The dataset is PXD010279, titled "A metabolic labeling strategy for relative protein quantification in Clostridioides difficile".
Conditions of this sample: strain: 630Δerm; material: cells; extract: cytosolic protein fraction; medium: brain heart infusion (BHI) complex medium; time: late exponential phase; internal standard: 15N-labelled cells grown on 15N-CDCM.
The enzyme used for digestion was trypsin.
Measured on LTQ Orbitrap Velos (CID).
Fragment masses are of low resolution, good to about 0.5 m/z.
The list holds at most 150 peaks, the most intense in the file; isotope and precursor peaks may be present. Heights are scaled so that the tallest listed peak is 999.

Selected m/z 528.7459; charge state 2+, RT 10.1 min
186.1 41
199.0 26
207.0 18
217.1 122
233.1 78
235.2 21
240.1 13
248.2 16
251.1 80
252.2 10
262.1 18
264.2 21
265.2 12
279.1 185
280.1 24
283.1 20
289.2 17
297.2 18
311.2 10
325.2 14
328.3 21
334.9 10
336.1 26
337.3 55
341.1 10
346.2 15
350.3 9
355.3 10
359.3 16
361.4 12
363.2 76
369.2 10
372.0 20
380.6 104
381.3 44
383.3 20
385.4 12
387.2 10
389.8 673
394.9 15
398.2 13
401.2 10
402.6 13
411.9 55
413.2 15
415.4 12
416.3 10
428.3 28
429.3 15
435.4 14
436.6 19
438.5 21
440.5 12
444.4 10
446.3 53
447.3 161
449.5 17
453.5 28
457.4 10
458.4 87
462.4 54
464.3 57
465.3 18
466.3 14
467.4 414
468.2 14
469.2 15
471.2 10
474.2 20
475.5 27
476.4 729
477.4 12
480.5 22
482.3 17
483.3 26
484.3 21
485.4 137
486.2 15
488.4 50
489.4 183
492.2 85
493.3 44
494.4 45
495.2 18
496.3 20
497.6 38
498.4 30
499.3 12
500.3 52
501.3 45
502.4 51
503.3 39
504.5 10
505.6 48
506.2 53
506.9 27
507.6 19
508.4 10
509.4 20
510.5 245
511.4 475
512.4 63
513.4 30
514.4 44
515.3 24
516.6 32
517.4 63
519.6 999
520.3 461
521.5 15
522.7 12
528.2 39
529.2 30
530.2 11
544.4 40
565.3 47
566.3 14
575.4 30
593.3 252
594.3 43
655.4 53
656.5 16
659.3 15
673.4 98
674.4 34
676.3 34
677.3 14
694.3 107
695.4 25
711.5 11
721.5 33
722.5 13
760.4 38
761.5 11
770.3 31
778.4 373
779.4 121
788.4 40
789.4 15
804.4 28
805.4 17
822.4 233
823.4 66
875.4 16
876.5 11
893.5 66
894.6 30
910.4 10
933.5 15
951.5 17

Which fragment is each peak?
235.2 = y2, 363.2 = y3, 492.2 = y4, 593.3 = y5, 778.4 = y7, 389.8 = y7++, 893.5 = y8, 279.1 = b2, 336.1 = b3, 464.3 = b4, 565.3 = b5, 694.3 = b6, 822.4 = b7, 476.4 = b8++, 217.1 = y2-H2O, 760.4 = y7-H2O, 446.3 = b4-H2O, 676.3 = b6-H2O, 804.4 = b7-H2O, 251.1 = a2, 447.3 = y8++ or b4-NH3, 519.6 = parent-H2O++, 465.3 = b4 isotope, 566.3 = b5 isotope, 594.3 = y5 isotope, 695.4 = b6 isotope, 761.5 = y7-H2O isotope, 779.4 = y7 isotope, 823.4 = b7 isotope, 894.6 = y8 isotope

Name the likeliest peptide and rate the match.
YDGKTEKES
Posterior probability: 0.99

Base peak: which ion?
m/z 519.6 corresponds to parent-H2O++, i.e. the whole peptide after loss of water.

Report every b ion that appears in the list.
b2, b3, b4, b5, b6, b7 and b8.

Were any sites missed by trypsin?
2: after K4 and K7.